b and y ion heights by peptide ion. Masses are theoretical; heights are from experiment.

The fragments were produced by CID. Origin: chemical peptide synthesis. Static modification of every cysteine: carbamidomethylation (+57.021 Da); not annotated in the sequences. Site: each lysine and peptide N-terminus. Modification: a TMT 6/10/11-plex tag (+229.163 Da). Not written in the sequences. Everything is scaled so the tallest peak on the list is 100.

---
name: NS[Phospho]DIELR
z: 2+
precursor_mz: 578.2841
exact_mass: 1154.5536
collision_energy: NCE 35
mass: [175.119, 288.203, 344.213, 417.246, 511.211, 530.330, 626.238, 645.357, 739.323, 868.365, 981.449]
ab: [2, 20, 1, 4, 4, 100, 11, 8, 5, 14, 3]
label: ["y1", "y2", "b1", "y3", "b2", "y4", "b3", "y5", "b4", "b5", "b6"]

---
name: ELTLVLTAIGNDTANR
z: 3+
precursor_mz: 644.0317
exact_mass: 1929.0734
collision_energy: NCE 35
mass: [288.640, 289.162, 345.662, 359.213, 360.199, 430.715, 461.247, 466.233, 472.297, 516.757, 573.345, 576.274, 622.833, 679.375, 686.429, 690.317, 729.899, 747.338, 785.497, 786.441, 860.422, 898.581, 931.459, 999.629, 1032.507, 1070.666, 1183.750]
ab: [4, 9, 2, 2, 11, 9, 13, 4, 4, 6, 11, 11, 13, 2, 6, 22, 24, 100, 20, 17, 39, 7, 6, 6, 6, 11, 6]
label: ["y5²⁺", "y2", "y6²⁺", "b1", "y3", "y8²⁺", "y4", "y9²⁺", "b2", "y10²⁺", "b3", "y5", "y12²⁺", "y13²⁺", "b4", "y6", "y14²⁺", "y7", "b5", "y15²⁺", "y8", "b6", "y9", "b7", "y10", "b8", "b9"]

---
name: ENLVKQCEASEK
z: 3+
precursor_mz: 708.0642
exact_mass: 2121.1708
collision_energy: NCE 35
mass: [359.213, 376.276, 473.256, 505.318, 521.837, 586.340, 592.350, 663.387, 665.881, 685.408, 719.392, 730.403, 765.921, 768.926, 792.430, 809.437, 825.468, 873.958, 882.490, 952.461, 1042.666, 1080.519, 1170.725]
ab: [21, 39, 29, 18, 61, 89, 46, 68, 32, 61, 54, 100, 50, 50, 25, 25, 29, 64, 93, 32, 11, 18, 4]
label: ["b1", "y1", "b2", "y2", "b5²⁺", "b3", "y3", "y4", "b7²⁺", "b4", "y8²⁺", "b8²⁺", "b9²⁺", "y9²⁺", "y5", "b10²⁺", "y10²⁺", "b11²⁺", "y11²⁺", "y6", "b5", "y7", "b6"]

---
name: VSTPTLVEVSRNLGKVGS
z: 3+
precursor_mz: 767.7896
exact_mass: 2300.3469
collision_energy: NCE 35
mass: [329.239, 416.271, 517.318, 530.327, 573.843, 614.371, 619.398, 623.377, 676.419, 687.899, 699.911, 715.419, 737.433, 756.933, 789.503, 793.975, 813.475, 828.503, 841.986, 844.499, 893.025, 903.546, 927.571, 943.549, 987.065, 1020.615, 1056.614, 1059.647, 1146.679, 1155.682, 1242.714, 1245.748, 1374.790, 1473.859]
ab: [13, 10, 14, 3, 3, 6, 6, 43, 21, 4, 26, 23, 7, 4, 9, 1, 7, 20, 4, 3, 29, 17, 13, 21, 100, 7, 26, 3, 3, 6, 1, 3, 3, 3]
label: ["b1", "b2", "b3", "y8²⁺", "y9²⁺", "b4", "y4", "y10²⁺", "y5", "y11²⁺", "b11²⁺", "b5", "y12²⁺", "b12²⁺", "y6", "y13²⁺", "b13²⁺", "b6", "b14²⁺", "y14²⁺", "y15²⁺", "y7", "b7", "y16²⁺", "y17²⁺", "b15²⁺", "b8", "y8", "y9", "b9", "b10", "y10", "y11", "y12"]